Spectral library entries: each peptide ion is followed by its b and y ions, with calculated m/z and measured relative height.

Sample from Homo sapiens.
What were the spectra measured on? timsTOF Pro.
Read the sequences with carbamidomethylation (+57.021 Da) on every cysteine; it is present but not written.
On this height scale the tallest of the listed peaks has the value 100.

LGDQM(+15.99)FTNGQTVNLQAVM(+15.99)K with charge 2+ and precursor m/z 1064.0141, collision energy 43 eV
picco 414.198: 89 <b4>
picco 464.254: 84 <y4>
picco 561.234: 91 <b5>
picco 592.312: 100 <y5>
picco 708.302: 40 <b6>
picco 819.439: 61 <y7>
picco 1019.555: 39 <y9>

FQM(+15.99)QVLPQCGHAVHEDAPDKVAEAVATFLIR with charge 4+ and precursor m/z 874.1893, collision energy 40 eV
picco 276.134: 37 <b2>
picco 288.203: 54 <y2>
picco 423.170: 66 <b3>
picco 548.355: 33 <y4>
picco 551.228: 40 <b4>
picco 649.403: 37 <y5>
picco 650.297: 78 <b5>
picco 659.398: 20 <y12²⁺>
picco 707.324: 26 <b12²⁺>
picco 720.440: 30 <y6>
picco 763.381: 52 <b6>
picco 765.438: 65 <y14²⁺>
picco 800.956: 9 <y15²⁺>
picco 819.509: 58 <y7>
picco 858.470: 60 <y16²⁺>
picco 890.546: 7 <y8>
picco 922.991: 16 <y17²⁺>
picco 947.422: 35 <b16²⁺>
picco 982.941: 100 <b17²⁺>
picco 991.521: 38 <y18²⁺>
picco 1019.588: 41 <y9>
picco 1041.055: 59 <y19²⁺>
picco 1088.981: 49 <b19²⁺>
picco 1090.625: 17 <y10>
picco 1173.614: 65 <y22²⁺>
picco 1189.694: 18 <y11>
picco 1317.658: 22 <y24²⁺>
picco 1366.185: 43 <y25²⁺>

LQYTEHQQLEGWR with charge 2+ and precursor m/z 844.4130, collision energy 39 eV
picco 242.150: 91 <b2>
picco 361.198: 27 <y2>
picco 405.213: 64 <b3>
picco 418.220: 100 <y3>
picco 506.261: 44 <b4>
picco 547.262: 65 <y4>
picco 635.304: 31 <b5>
picco 660.346: 50 <y5>
picco 772.362: 35 <b6>
picco 788.405: 86 <y6>
picco 900.421: 16 <b7>
picco 916.464: 36 <y7>
picco 1028.480: 31 <b8>
picco 1053.522: 52 <y8>
picco 1141.564: 27 <b9>
picco 1182.565: 18 <y9>
picco 1270.606: 21 <b10>
picco 1283.613: 29 <y10>
picco 1446.676: 15 <y11>

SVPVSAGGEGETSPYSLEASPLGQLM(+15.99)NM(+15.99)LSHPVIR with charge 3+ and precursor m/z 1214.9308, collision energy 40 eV
picco 284.160: 58 <b3>
picco 383.229: 33 <b4>
picco 470.261: 48 <b5>
picco 484.324: 91 <y4>
picco 541.298: 100 <b6>
picco 598.320: 58 <b7>
picco 615.310: 52 <y10²⁺>
picco 621.383: 62 <y5>
picco 655.341: 64 <b8>
picco 764.392: 52 <y13²⁺>
picco 784.384: 24 <b9>
picco 841.405: 70 <b10>
picco 869.461: 79 <y15²⁺>
picco 970.448: 53 <b11>
picco 1071.495: 26 <b12>
picco 1113.074: 90 <y20²⁺>
picco 1158.527: 50 <b13>
picco 1194.606: 37 <y21²⁺>
picco 1243.133: 53 <y22²⁺>
picco 1286.649: 41 <y23²⁺>
picco 1401.694: 64 <y25²⁺>
picco 1430.204: 11 <y26²⁺>
picco 1523.236: 65 <y28²⁺>
picco 1551.747: 49 <y29²⁺>
picco 1587.266: 46 <y30²⁺>
picco 1630.782: 52 <y31²⁺>

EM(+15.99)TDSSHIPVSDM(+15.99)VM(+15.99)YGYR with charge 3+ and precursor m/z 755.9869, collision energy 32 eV
picco 277.085: 20 <b2>
picco 338.182: 20 <y2>
picco 378.133: 8 <b3>
picco 395.204: 55 <y3>
picco 402.689: 58 <y6²⁺>
picco 459.187: 35 <b8²⁺>
picco 476.207: 64 <y7²⁺>
picco 493.160: 64 <b4>
picco 507.713: 45 <b9²⁺>
picco 533.720: 59 <y8²⁺>
picco 557.248: 44 <b10²⁺>
picco 558.267: 50 <y4>
picco 577.236: 43 <y9²⁺>
picco 626.770: 40 <y10²⁺>
picco 658.277: 42 <b12²⁺>
picco 675.297: 95 <y11²⁺>
picco 705.302: 100 <y5>
picco 731.795: 36 <b13²⁺>
picco 731.839: 9 <y12²⁺>
picco 781.329: 42 <b14²⁺>
picco 800.368: 53 <y13²⁺>
picco 804.283: 19 <b7>
picco 804.371: 35 <y6>
picco 887.400: 42 <y15²⁺>
picco 917.367: 48 <b8>
picco 944.914: 37 <y16²⁺>
picco 951.406: 76 <y7>
picco 995.438: 42 <y17²⁺>
picco 1066.433: 7 <y8>
picco 1068.955: 32 <y18²⁺>
picco 1113.488: 19 <b10>
picco 1153.465: 31 <y9>
picco 1200.520: 9 <b11>
picco 1252.534: 50 <y10>
picco 1349.586: 29 <y11>